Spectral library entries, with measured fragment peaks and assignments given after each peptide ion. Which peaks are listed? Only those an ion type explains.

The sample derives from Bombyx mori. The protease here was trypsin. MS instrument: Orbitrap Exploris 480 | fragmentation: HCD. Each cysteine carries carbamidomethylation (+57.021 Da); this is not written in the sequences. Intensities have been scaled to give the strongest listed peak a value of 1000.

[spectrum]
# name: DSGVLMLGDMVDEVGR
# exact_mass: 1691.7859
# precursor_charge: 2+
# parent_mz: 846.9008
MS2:
175.119 | 110 (y1);
185.056 | 74 (b2-H2O);
185.165 | 65 (internal-VL-CO);
203.066 | 43 (b2);
213.160 | 85 (internal-VL);
226.119 | 22 (internal-SGV-H2O);
232.141 | 104 (y2);
242.078 | 403 (b3-H2O);
244.130 | 113 (internal-SGV);
260.088 | 254 (b3);
270.181 | 55 (internal-GVL);
331.162 | 284 (a4);
331.210 | 90 (y3);
341.146 | 44 (b4-H2O);
357.213 | 62 (internal-SGVL);
359.157 | 407 (b4);
444.249 | 58 (a5);
454.231 | 55 (b5-H2O);
460.253 | 200 (y4);
472.242 | 239 (b5);
558.257 | 32 (y5-NH3);
575.283 | 139 (y5);
603.281 | 111 (b6);
674.349 | 87 (y6);
805.388 | 312 (y7);
920.416 | 161 (y8);
977.437 | 1000 (y9);
1090.522 | 712 (y10);
1221.563 | 588 (y11);
1334.647 | 445 (y12)
Match probability: 99%